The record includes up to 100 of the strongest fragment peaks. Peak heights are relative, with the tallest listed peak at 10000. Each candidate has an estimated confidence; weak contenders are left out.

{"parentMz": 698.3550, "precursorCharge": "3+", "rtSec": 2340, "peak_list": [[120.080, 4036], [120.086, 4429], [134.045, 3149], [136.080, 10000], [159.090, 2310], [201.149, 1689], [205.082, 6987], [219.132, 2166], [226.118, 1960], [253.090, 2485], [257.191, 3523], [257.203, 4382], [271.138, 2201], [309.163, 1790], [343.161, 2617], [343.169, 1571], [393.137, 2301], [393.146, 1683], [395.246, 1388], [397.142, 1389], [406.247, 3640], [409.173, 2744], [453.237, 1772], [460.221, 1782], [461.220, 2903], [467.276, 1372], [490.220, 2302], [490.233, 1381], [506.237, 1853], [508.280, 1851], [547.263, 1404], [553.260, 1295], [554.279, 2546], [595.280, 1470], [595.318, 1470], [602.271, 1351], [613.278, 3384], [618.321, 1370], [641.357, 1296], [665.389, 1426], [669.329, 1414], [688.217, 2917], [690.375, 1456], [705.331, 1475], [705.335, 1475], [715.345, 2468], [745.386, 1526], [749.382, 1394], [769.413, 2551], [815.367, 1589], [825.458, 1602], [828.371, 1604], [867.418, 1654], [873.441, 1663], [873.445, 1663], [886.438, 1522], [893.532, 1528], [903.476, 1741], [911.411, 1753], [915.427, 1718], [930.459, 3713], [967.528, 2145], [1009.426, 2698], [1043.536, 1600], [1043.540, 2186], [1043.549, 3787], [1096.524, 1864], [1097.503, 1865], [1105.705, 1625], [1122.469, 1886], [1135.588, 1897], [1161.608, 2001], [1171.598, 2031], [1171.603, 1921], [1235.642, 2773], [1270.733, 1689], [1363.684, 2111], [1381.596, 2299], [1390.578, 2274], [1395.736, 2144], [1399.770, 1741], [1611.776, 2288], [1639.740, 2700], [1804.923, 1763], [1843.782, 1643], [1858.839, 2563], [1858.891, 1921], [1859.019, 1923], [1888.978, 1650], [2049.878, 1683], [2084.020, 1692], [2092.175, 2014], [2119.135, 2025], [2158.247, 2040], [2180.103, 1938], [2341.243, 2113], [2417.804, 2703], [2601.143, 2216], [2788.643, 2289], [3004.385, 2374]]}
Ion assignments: {"120.080": "imm F", "134.045": "y1", "205.082": "y2", "490.233": "b5", "618.321": "b6", "873.445": "b9", "930.459": "b10", "1043.549": "b11", "1171.603": "b12", "1888.978": "b18"}
Match: GFGDLKSPAGLQVLNDYLAD
Match confidence: 90%
Lower-ranked matches: n/a
Monoisotopic mass: 2092.0477 Da; Explained intensity: 13%; Backbone bonds with an ion: 8 of 19; Protein's organism: Homo sapiens; Observed mass: 2092.043 Da

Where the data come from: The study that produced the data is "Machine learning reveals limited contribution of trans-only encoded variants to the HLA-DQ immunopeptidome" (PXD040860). The sample under study is from Homo sapiens. Sample conditions: run type: fraction series; strain: IHW09004; material: HLA-homozygous B lymphoblastoid cells; medium: RPMI with 15% fetal bovine serum and sodium pyruvate; extract: HLA-DQ-bound peptides (SPVL3 antibody affinity eluate); fraction: RP-HPLC fraction 26. Data were acquired on peptides that had not been treated with a protease. Data acquired on TripleTOF 5600.